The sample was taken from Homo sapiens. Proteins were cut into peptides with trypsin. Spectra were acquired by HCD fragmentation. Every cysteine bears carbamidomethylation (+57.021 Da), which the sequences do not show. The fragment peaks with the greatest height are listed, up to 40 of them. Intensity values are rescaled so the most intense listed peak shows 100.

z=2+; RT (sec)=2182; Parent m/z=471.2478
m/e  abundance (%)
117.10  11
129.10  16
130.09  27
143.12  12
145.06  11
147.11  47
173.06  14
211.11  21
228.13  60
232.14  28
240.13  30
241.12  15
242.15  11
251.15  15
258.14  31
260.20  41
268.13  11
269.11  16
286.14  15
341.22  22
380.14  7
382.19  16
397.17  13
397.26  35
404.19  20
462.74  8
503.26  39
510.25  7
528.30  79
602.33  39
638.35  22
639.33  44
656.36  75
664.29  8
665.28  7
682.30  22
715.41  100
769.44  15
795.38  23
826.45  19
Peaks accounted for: 147.11 (y1 +K); 260.20 (y2 +I); 397.26 (y3 +H); 528.30 (y4 +M); 656.36 (y5 +Q); 769.44 (y6 +L); 826.45 (y7 +G); 173.06 (b2 +N[Deamidated]G); 286.14 (b3 +L); 682.30 (b6 +QMH); 795.38 (b7 +I); 129.10 (y1-H2O); 130.09 (y1-NH3); 639.33 (y5-NH3); 268.13 (b3-H2O); 397.17 (b4-NH3); 664.29 (b6-H2O); 145.06 (a2); 258.14 (a3); 462.74 (precursor-NH3++); 242.15 (int LQ); 251.15 (int HI); 269.11 (int MH); 382.19 (int MHI); 510.25 (int LQMH)
Sequence: N[Deamidated]GLQMHIK - very high, 99%
Chemical formula: C40H68N12O12S
Error: +1.1 ppm
Backbone bonds with an ion: 7 of 7
Protein's organism: Homo sapiens
Neutral mass: 940.481 Da
Order not fixed by the main ion series: none